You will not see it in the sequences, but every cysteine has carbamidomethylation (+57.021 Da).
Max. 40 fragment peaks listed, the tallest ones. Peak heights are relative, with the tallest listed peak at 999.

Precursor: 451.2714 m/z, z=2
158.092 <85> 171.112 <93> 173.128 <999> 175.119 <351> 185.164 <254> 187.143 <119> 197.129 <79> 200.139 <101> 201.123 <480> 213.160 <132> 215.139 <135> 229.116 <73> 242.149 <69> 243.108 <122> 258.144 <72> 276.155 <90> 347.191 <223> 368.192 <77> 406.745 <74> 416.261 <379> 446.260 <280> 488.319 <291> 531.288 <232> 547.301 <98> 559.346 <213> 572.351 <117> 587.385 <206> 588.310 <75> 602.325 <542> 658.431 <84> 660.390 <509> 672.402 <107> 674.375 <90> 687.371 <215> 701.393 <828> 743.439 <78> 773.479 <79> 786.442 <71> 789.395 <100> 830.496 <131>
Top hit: AGLTIVAEK
Certainty: 99%
Alternatives: none
Modified residues: none
Chemical formula: C40H72N10O13
Theoretical neutral mass: 900.5280 Da
Precursor error: +0.2 ppm
Backbone bonds with an ion: 7 of 8
Protein match: Glucose-1-phosphate adenylyltransferase (LOC104215019, A0A1U7VDM6)
Residues: 511-519
Measured neutral mass: 900.528 Da
Order taken from the database: E8-K9
Peak identities:
242.149 b3
258.144 y2-H2O
276.155 y2
347.191 y3
406.745 y8-H2O^2
446.260 y4
559.346 y5
660.390 y6
773.479 y7
830.496 y8

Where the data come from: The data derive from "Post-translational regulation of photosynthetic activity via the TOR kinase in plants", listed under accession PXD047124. The sample was sourced from Nicotiana benthamiana. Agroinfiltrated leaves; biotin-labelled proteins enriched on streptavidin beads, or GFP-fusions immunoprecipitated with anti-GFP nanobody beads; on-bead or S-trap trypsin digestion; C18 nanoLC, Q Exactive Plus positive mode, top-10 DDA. Experimental condition: material: leaf; treatment: biotin labelling; time: 2 h; extract: streptavidin enrichment of biotinylated proteins. Enzyme: trypsin. Fragmentation: HCD.